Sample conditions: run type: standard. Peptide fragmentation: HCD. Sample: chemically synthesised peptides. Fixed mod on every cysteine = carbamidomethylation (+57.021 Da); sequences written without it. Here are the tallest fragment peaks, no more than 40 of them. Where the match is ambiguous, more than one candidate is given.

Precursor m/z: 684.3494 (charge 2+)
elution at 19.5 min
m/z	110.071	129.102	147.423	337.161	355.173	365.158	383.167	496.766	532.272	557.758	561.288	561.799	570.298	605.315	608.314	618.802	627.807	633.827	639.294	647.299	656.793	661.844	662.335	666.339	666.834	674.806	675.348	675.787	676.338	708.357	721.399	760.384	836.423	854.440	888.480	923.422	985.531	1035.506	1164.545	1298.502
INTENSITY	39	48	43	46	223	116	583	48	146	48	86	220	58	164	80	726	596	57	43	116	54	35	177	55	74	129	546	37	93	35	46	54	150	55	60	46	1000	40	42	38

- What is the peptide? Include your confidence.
  - TGSHPKLDREDL (prob. 99%)

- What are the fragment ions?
  110.071,Imm-H
355.173,a4
365.158,b4-H2O
383.167,b4
496.766,b9++
532.272,y4
561.288,b10++
561.799,y9++
605.315,y10++
608.314,b6
618.802,b11++
633.827,y11++
647.299,y5
675.348,prec-H2O++
721.399,b7
760.384,y6
836.423,b8
888.480,y7
985.531,y8